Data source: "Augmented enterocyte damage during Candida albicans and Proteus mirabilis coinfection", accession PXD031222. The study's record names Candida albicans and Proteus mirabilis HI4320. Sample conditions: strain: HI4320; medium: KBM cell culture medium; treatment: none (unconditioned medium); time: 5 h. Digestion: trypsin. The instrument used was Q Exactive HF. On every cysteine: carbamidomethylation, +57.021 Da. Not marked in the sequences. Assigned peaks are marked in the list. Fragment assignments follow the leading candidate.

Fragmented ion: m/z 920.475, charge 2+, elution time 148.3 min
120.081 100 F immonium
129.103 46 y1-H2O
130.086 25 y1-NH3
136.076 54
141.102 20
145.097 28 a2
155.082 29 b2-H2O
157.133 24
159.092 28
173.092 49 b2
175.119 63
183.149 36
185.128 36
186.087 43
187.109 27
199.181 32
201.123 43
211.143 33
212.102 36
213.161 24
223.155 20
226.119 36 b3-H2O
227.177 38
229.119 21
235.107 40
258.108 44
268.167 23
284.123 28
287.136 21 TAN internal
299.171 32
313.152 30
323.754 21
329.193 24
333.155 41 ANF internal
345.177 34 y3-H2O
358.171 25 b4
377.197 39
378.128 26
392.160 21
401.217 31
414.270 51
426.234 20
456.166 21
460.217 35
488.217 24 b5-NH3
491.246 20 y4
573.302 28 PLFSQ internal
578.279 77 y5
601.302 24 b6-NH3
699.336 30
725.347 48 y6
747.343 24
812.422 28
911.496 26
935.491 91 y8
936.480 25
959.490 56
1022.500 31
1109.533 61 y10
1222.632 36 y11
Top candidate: ATANFLISSPLFSQESK
Assignment confidence: 99%
Alternative assignments: n/a
Mods: none; Elemental formula: C83H130N20O27; Cleavages seen: 8 of 16; Source protein: Methylglyoxal synthase (mgsA, B4EVE1); Order not shown by the fragments: A1-T2, A3-N4, F5-L6, P10-L11, Q14-K17